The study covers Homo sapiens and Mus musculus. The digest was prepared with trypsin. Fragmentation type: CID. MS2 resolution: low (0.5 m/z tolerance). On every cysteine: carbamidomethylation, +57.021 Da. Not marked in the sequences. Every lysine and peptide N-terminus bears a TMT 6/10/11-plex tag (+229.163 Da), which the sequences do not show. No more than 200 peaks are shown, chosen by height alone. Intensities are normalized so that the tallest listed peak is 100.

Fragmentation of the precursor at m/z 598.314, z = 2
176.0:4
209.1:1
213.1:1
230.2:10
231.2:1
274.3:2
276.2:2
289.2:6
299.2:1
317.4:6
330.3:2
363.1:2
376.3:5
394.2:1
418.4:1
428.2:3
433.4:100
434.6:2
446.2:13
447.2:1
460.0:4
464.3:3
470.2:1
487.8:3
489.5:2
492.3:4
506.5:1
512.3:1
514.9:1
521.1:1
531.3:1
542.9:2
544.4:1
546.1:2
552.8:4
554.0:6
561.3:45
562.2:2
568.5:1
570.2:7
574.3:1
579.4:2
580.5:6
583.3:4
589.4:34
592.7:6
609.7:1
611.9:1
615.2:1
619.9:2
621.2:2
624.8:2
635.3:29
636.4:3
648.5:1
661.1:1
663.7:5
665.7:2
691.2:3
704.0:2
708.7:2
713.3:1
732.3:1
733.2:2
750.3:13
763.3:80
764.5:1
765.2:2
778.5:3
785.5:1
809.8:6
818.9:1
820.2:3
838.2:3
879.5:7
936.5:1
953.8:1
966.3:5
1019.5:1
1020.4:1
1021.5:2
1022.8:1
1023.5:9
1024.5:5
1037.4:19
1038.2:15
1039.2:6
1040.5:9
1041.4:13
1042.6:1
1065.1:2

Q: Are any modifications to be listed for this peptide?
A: None to report.

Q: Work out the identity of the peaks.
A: y1 376.3, y2 433.4, y4 635.3, y5 750.3, y6 879.5, b1 317.4, b2 446.2, b3 561.3, b5 763.3, b6 820.2, b2-H2O 428.2, a1 289.2, precursor-H2O^2 589.4, b2 iso1 447.2, b3 iso1 562.2, y4 iso1 636.4, b5 iso1 764.5

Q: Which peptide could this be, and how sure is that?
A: SEDSDGK (secure, 98%)